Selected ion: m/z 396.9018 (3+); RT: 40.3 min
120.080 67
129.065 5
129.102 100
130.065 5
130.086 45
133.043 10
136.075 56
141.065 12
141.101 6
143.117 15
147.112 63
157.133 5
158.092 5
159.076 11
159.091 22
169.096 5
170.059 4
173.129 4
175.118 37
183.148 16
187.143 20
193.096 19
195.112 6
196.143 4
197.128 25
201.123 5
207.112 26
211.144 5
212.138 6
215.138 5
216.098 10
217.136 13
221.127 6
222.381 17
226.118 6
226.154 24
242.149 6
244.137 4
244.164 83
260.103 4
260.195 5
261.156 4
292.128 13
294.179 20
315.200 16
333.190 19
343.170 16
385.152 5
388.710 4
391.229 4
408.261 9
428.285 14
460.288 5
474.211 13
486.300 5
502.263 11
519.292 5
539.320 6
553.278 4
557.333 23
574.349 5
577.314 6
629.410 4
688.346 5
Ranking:
#1 KVYQIELAPK (0.99)
Elemental formula: C56H93N13O15 | Calculated mass: 1187.6914 Da | Intensity explained: 45% | Source protein: Serine/threonine-protein kinase MRCK beta (Cdc42bpb, Q7TT50) | Position in protein: 1281-1290 | Precursor neutral mass: 1187.684 Da | Residues whose order the peaks leave open: K1-Y3
Labelled peaks:
y1-H2O: 129.10
y1-NH3: 130.09
immonium Y: 136.08
y1: 147.11
b2-NH3: 211.14
y2-H2O: 226.15
y2: 244.16
y3: 315.20
b3: 391.23
y4: 428.29
b4-NH3: 502.26
b4: 519.29
y5-H2O: 539.32
y5: 557.33

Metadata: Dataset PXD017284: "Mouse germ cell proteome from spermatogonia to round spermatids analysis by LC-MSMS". The sample derives from Mus musculus. Recorded for this sample: material: male germ cells; fraction: fraction 4. Proteolysis was carried out with trypsin. Setup: Q Exactive HF, HCD.